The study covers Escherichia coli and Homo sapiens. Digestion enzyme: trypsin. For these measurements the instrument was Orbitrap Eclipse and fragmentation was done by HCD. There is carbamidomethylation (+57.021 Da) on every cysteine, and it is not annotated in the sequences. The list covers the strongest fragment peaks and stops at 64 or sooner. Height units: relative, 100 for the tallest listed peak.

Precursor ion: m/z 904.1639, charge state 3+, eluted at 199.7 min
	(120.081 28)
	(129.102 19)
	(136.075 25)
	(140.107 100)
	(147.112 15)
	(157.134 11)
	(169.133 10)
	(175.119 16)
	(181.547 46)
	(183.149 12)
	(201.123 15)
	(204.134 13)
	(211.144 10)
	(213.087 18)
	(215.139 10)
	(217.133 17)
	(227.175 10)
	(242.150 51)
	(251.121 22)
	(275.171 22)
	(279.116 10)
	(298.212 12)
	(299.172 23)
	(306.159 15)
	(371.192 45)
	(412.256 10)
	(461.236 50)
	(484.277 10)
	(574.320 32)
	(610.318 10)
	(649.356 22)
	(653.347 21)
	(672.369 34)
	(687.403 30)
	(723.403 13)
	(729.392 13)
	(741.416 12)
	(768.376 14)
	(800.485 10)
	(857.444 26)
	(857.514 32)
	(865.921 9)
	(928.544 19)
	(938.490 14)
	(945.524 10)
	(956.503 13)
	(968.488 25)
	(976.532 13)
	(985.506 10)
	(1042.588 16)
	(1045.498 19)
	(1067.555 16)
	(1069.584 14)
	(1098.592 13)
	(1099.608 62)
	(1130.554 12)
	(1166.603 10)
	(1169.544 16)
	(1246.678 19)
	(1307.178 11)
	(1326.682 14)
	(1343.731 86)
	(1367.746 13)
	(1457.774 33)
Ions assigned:
147.112 y1 +K
204.134 y2 +G
275.171 y3 +A
461.236 y5 +GE
574.320 y6 +L
687.403 y7 +L
800.485 y8 +L
857.514 y9 +G
928.544 y10 +A
1042.588 y11 +N
1099.608 y12 +G
1246.678 y13 +F
1343.731 y14 +P
672.369 y14^2
1457.774 y15 +N
729.392 y15^2
242.150 b2 +GK(prop)
371.192 b3 +E
484.277 b4 +L
741.416 b7 +SGL
956.503 b10 +GSA
1069.584 b11 +L
1367.746 b13 +K(prop)N
129.102 y1-H2O
976.532 y20-H2O^2
610.318 b6-H2O
306.159 b6-NH3^2
723.403 b7-H2O
938.490 b10-H2O
201.123 internal LS
227.175 internal LL
298.212 internal LK(prop)
299.172 internal K(prop)N
412.256 internal LK(prop)N
120.081 F immonium
ID: GK(prop)ELSGLGSALK(prop)NPFGNAGLLLGEAGK, probability 90%
Calculated mass: 2709.4701 Da
Explained intensity: 60%
Backbone bonds with an ion: 20 of 26
From protein: Very long-chain specific acyl-CoA dehydrogenase, mitochondrial (ACADVL, P49748)
Taxon: Homo sapiens
Order taken from the database: G1-K2, S5-L7, G8-A10, G23-E24